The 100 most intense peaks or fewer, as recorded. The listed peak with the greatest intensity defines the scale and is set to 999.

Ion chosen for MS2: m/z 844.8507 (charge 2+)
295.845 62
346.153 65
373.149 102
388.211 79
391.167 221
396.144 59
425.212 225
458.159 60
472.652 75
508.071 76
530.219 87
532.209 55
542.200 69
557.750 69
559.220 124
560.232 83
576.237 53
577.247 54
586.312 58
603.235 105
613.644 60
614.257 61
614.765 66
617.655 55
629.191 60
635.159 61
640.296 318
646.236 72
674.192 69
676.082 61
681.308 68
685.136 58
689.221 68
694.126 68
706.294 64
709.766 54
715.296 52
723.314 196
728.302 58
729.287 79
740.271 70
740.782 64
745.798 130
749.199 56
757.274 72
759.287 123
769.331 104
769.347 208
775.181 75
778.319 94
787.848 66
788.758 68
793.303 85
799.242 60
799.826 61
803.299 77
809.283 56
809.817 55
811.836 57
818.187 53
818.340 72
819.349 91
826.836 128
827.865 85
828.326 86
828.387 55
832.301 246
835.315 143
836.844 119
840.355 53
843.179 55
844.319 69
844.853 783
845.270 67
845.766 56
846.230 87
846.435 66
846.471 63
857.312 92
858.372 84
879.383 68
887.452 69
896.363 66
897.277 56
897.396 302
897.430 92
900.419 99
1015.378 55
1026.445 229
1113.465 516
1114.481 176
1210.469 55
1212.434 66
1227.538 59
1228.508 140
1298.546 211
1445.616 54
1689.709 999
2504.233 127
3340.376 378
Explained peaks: 373.149 b3-H2O, 391.167 b3, 425.212 y3, 559.220 b5-NH3, 576.237 b5, 614.257 y10 2+, 640.296 y5, 646.236 b6-NH3, 723.314 y12 2+, 769.347 y6, 844.853 parent 2+, 879.383 y7-H2O, 897.396 y7, 1026.445 y8, 1113.465 y9, 1210.469 y10-NH3, 1227.538 y10, 1298.546 y11, 1445.616 y12
Candidate peptides:
  ENFANSEQESQSYR (confidence 99%)
PTMs: none | Molecular formula: C69H101N21O29 | Error: -12.2 ppm

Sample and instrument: Sample: Mus musculus. The digestion used trypsin. The measurements were made on timsTOF Pro.